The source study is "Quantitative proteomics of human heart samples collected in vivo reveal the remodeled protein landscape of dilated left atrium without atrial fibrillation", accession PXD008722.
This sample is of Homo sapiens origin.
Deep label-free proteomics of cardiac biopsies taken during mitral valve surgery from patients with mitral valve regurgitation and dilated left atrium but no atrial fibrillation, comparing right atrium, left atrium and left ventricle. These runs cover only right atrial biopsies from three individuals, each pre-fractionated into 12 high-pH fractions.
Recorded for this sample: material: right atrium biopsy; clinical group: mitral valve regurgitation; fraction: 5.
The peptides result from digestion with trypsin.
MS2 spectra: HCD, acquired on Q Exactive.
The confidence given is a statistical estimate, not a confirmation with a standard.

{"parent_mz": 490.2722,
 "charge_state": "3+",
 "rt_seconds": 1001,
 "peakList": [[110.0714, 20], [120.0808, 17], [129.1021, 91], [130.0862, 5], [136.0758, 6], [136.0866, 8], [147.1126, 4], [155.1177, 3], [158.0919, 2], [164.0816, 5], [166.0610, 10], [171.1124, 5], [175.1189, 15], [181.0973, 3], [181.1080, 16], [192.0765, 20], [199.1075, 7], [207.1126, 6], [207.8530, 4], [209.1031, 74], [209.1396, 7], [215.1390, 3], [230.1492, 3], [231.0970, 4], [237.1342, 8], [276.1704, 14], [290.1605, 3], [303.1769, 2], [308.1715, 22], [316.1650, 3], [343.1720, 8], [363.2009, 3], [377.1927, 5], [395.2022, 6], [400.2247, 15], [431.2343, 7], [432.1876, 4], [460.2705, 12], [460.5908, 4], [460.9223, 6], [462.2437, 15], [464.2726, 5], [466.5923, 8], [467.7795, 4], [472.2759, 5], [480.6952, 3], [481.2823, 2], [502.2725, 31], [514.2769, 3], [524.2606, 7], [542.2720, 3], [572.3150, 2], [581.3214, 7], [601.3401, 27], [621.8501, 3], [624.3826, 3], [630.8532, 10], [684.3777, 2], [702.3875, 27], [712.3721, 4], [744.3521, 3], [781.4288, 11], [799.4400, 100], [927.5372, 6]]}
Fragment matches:
* 175.1189 = y1 +R
* 303.1769 = y2 +Q
* 431.2343 = y3 +Q
* 502.2725 = y4 +A
* 601.3401 = y5 +V
* 702.3875 = y6 +T
* 799.4400 = y7 +P
* 400.2247 = y7 2+
* 927.5372 = y8 +K
* 464.2726 = y8 2+
* 581.3214 = y10 2+ +SF
* 630.8532 = y11 2+ +V
* 466.5923 = y12 3+ +H
* 209.1031 = b2 +AH
* 308.1715 = b3 +V
* 395.2022 = b4 +S
* 542.2720 = b5 +F
* 158.0919 = y1-NH3
* 684.3777 = y6-H2O
* 781.4288 = y7-H2O
* 572.3150 = y10-H2O 2+
* 621.8501 = y11-H2O 2+
* 290.1605 = b3-H2O
* 377.1927 = b4-H2O
* 524.2606 = b5-H2O
* 181.1080 = a2
* 514.2769 = a5
* 171.1124 = internal VA
* 181.0973 = internal PT-H2O
* 199.1075 = internal PT
* 209.1396 = internal HV-CO
* 237.1342 = internal HV
* 276.1704 = internal FK
* 363.2009 = internal SFK
* 110.0714 = imm H
* 120.0808 = imm F
First choice: AHVSFKPTVAQQR
How sure: near certain
Formula: C65H105N21O18
Calculated mass: 1467.7946 Da
Explained intensity: 67%
Bond coverage: 12 of 12
Protein match: Inter-alpha-trypsin inhibitor heavy chain H2 (ITIH2, P19823)
Location: 247-259
Measured neutral mass: 1467.795 Da